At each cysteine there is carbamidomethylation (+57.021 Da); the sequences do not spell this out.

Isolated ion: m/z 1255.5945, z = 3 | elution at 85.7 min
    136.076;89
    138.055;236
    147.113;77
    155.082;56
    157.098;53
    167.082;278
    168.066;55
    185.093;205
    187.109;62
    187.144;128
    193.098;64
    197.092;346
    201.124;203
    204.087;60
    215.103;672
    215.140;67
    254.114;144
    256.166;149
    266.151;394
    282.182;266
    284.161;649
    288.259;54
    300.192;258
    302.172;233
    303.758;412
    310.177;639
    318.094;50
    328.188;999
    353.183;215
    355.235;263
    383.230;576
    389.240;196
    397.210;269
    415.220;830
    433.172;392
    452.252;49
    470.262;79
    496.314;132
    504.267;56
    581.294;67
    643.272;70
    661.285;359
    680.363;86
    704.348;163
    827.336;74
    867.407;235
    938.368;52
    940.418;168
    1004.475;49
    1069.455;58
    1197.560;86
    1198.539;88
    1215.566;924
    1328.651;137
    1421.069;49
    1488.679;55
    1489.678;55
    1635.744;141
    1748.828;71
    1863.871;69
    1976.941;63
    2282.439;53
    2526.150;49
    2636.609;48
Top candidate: (+42.01)-ATLSPSVVISDDEPGYDLDLFCIPNHYAEDLEK (very high)
Elemental formula: C167H250N38O59S
Theoretical neutral mass: 3763.7451 Da
Error: +4.4 ppm
Matched intensity: 80%
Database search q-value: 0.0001
Protein: Hypoxanthine phosphoribosyltransferase (HPRT1, F6SZG4)
Observed mass: 3763.762 Da
Peak labels: 136.076 -> imm Y; 147.113 -> y1; 155.082 -> int. PG; 157.098 -> int. SP-CO; 167.082 -> int. SP-H2O; 185.093 -> int. SP; 187.109 -> a2; 187.144 -> int. TL-CO; 197.092 -> b2-H2O; 201.124 -> int. LS; 215.103 -> b2; 215.140 -> int. TL; 266.151 -> int. PSV-H2O; 284.161 -> int. PSV; 300.192 -> a3; 302.172 -> int. TLS; 310.177 -> b3-H2O; 318.094 -> int. SDD; 328.188 -> b3; 383.230 -> int. PSVV; 389.240 -> y3; 397.210 -> b4-H2O; 415.220 -> b4; 433.172 -> int. PGYD; 496.314 -> int. PSVVI; 504.267 -> y4; 581.294 -> b6-H2O; 661.285 -> int. PGYDLD; 680.363 -> b7-H2O; 704.348 -> y6; 867.407 -> y7; 1004.475 -> y8; 1197.560 -> y10-H2O; 1198.539 -> y10-NH3; 1215.566 -> y10; 1328.651 -> y11; 1488.679 -> y12; 1489.678 -> y12 M+1; 1635.744 -> y13; 1748.828 -> y14; 1863.871 -> y15; 1976.941 -> y16

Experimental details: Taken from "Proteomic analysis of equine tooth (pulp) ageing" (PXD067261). Species sampled: Equus caballus. Experimental condition: material: dental pulp of cheek tooth; extract: guanidine hydrochloride extract. Enzyme: trypsin. For these measurements the instrument was Q Exactive HF.